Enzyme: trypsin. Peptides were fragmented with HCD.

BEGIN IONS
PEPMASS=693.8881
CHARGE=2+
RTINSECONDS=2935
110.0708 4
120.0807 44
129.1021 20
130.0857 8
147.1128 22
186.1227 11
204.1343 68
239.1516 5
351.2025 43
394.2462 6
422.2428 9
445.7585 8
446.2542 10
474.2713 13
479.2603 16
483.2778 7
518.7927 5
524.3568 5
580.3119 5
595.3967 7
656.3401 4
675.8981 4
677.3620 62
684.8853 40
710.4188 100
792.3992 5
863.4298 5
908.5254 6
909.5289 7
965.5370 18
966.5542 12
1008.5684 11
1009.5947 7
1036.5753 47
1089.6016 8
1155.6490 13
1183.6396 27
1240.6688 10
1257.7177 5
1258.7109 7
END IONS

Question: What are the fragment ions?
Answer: {"b(6)+": 710.4188, "y(2)+": 204.1343, "y(7)+": 677.3620, "b(10)+": 1036.5753, "F immonium": 120.0807, "y(3)+": 351.2025, "precursor-H2O++": 684.8853, "b(11)+": 1183.6396, "y(1)+": 147.1128, "y(1)-H2O+": 129.1021, "b(9)+": 965.5370, "y(5)+": 479.2603, "b(9)-H2O++": 474.2713, "a(11)+": 1155.6490, "y(2)-H2O+": 186.1227, "b(12)+": 1240.6688, "b(8)-NH3++": 446.2542, "y(4)+": 422.2428, "y(11)+": 1089.6016, "b(8)-H2O++": 445.7585, "y(1)-NH3+": 130.0857, "b(8)+ 13C": 909.5289, "b(9)++": 483.2778, "b(5)+": 595.3967, "b(8)+": 908.5254, "b(3)-NH3+": 394.2462, "y(9)+": 863.4298, "b(10)++": 518.7927, "b(4)+": 524.3568, "y(6)+": 580.3119, "y(8)+": 792.3992}

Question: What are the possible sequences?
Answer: [Acetyl]-VRLLADPTGAFGK, probability 99%

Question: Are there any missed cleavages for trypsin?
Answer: Yes, 1: after R2.

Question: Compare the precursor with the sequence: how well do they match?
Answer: The m/z calculates to 693.8906, so the error is -3.6 ppm.

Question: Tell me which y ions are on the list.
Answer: y1, y2, y3, y4, y5, y6, y7, y8, y9 and y11.

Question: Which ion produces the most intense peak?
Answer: The signal at m/z 710.4188 is annotated b(6)+: the first 6 residues (VRLLAD), charge 1+.